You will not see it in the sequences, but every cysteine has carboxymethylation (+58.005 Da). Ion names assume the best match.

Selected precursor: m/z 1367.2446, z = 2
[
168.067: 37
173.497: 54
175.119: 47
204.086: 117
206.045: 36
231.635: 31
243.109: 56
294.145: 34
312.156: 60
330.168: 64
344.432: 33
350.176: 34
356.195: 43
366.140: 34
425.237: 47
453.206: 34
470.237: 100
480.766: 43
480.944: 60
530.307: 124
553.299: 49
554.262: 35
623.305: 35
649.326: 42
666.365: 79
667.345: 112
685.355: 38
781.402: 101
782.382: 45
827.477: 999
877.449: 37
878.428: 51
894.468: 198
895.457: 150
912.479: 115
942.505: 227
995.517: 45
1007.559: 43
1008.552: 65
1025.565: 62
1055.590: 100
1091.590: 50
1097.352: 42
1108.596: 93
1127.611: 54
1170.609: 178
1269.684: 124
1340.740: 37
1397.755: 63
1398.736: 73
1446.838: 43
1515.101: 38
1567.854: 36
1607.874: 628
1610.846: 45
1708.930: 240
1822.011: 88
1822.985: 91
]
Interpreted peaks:
y1	175.119
internal-NQ	243.109
b3-18	312.156
b3	330.168
internal-INQ	356.195
b4-18	425.237
internal-INQN	470.237
y4	530.307
internal-PLQVD	553.299
b6-18	667.345
b6	685.355
y7	827.477
b8-18	894.468
b8-17	895.457
b8	912.479
y8	942.505
b9-18	1007.559
b9	1025.565
y9	1055.590
b10-18	1108.596
y10	1170.609
y11	1269.684
y12	1397.755
y14	1607.874
y15	1708.930
y16	1822.011
Putative IDs:
- EVTINQNLLTPLQVDIDPSIQQVR (0.99)
Modified residues: none
Chemical formula: C119H201N33O40
Mass error: +1.4 ppm
Matched intensity: 72%
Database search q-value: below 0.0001
Residues whose order the peaks leave open: E1-T3, I4-Q6, N7-L8, P11-L12, P18-I20, Q21-V23

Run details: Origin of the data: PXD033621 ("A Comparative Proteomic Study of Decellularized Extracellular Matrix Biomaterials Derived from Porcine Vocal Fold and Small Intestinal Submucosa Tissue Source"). Sample: Sus scrofa. Conditions of this sample: material: vocal fold; treatment: decellularized. The digest was prepared with trypsin. Note that the instrument was Orbitrap Fusion.